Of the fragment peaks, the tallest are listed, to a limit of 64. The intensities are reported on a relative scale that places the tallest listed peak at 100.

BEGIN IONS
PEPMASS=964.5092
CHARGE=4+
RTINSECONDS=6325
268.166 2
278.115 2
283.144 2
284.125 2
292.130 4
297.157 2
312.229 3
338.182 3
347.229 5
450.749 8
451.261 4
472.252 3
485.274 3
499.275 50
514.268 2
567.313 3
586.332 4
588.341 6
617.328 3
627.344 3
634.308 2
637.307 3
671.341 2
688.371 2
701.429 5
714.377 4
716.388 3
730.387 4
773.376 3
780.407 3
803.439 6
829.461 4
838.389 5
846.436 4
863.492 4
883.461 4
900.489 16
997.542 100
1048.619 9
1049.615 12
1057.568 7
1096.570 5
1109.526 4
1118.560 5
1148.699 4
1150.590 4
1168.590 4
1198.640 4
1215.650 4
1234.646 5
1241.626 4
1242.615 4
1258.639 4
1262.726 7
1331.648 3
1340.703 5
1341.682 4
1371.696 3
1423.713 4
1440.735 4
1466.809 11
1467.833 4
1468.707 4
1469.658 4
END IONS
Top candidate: IVVEFLQNNPDAVYEDLINKIETTVPPSTINVNR - highly likely, 90%
Mods: none
Formula: C172H276N44O56
Monoisotopic mass: 3854.0102 Da
Precursor error: -0.6 ppm
Share of listed intensity explained: 53%
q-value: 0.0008
From protein: DNA (cytosine-5)-methyltransferase 1 (Dnmt1, P13864)
Taxon: Mus musculus
Residues whose order the peaks leave open: I1-V3, E4-F5, Q7-N9, P10-A12, V13-I21, E22-V25, S28-R34
Peak labels: 284.125 PDA internal | 312.229 b(3) | 450.749 y(8)²⁺ | 485.274 NKIE internal | 499.275 y(9)²⁺ | 588.341 b(5) | 701.429 b(6) | 714.377 y(13)²⁺ | 803.439 y(7) | 883.461 y(8)-NH3 | 900.489 y(8) | 997.542 y(9) | 1057.568 b(9) | 1340.703 b(12) | 1371.696 b(24)-NH3²⁺

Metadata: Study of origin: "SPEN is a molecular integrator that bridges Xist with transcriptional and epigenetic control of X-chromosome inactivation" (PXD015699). Organism of origin: Mus musculus. Nuclear extracts from 50 million cells, sonication and Benzonase digestion, overnight GFP-trap magnetic agarose immunoprecipitation, five washes. Sample conditions: material: nuclear extract; extract: GFP-trap immunoprecipitate. Protein digestion was performed with trypsin. Acquisition: HCD on Q Exactive HF-X.